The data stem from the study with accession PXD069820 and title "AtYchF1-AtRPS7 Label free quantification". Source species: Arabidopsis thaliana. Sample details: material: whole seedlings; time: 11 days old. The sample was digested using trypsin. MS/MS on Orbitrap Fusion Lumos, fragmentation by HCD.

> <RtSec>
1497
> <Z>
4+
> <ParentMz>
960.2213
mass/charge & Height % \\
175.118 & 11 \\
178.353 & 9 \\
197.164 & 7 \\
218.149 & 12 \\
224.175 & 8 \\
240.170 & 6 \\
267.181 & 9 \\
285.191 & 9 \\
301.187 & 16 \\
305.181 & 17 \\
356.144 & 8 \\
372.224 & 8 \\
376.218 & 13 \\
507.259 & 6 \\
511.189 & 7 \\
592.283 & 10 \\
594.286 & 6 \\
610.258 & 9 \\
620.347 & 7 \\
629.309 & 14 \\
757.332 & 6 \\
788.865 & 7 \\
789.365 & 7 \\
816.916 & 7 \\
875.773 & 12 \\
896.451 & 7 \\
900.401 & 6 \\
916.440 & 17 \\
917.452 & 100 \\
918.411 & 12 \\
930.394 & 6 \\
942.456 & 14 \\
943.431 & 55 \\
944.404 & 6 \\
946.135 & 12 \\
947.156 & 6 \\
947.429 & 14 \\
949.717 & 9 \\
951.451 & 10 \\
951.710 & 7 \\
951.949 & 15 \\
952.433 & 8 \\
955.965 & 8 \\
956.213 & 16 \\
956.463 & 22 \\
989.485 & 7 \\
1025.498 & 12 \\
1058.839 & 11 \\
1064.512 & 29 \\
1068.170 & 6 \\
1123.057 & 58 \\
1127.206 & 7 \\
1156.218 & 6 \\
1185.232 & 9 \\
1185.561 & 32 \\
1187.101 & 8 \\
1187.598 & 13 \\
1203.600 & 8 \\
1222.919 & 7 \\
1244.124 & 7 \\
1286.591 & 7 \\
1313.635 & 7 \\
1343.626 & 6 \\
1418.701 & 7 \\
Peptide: K[+43.0058]LSSSTPEEPDHNKPVEGTETATRPATNAELMASAK (25%) / [+43.0058]-KLSSSTPEEPDHNKPVEGTETATRPATNAELMASAK (15%)
Too few site-determining ions to place the modification firmly.
Measured neutral mass: 3836.856 Da
Annotated peaks for the first candidate:
y2+	218.15
b2-H2O+	267.18
b2+	285.19
y3+	305.18
internal PEE	356.14
b3+	372.22
y4+	376.22
y5+	507.26
internal PDHNK	592.28
y6+	620.35
b14-NH3++	788.87
b14-NH3++ iso1	789.37
y16++	816.92
y27+++	946.14
b17-NH3++	951.45
b17-NH3++ iso1	951.95
parent-NH3++++	955.97
parent-NH3++++ iso1	956.21
parent-NH3++++ iso2	956.46
y30+++	1064.51
y22++	1123.06
y32+++	1127.21
y33+++	1156.22
y34+++	1185.23
y34+++ iso1	1185.56
y23++	1187.10
y23++ iso1	1187.60
y12+	1203.60
y35+++	1222.92
y24++	1244.12
y27++	1418.70